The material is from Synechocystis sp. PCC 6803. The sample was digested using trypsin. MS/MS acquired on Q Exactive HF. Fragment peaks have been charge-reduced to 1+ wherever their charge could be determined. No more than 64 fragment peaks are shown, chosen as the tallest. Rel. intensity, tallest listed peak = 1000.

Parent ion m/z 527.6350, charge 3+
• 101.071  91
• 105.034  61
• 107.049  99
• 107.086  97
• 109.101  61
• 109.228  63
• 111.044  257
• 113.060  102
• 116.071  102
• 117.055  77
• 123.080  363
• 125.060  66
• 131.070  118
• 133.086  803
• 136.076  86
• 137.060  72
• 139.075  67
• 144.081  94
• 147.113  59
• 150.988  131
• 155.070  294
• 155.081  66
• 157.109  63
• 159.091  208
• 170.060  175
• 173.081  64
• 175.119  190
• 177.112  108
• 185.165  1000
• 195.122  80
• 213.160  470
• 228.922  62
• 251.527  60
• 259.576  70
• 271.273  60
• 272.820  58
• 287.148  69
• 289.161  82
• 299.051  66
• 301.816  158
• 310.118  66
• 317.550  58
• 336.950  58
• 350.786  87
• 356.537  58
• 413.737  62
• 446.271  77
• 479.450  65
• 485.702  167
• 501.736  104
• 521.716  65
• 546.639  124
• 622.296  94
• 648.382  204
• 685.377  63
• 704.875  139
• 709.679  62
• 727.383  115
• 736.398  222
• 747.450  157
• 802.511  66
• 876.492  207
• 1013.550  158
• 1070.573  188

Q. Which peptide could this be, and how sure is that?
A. VLVAQGHEVVLFNR
Confidence: 0.99

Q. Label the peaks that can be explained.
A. {"imm. Q": 101.071, "y1-H2O": 157.109, "y1": 175.119, "a2": 185.165, "b2": 213.160, "y2": 289.161, "y5": 648.382, "y6": 747.450, "y7": 876.492, "y8": 1013.550, "y9": 1070.573}

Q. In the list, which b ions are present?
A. b2.

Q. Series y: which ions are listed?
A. y1, y2, y5, y6, y7, y8 and y9.

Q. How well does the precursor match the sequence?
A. Calculated m/z: 527.6351; error: -0.2 ppm.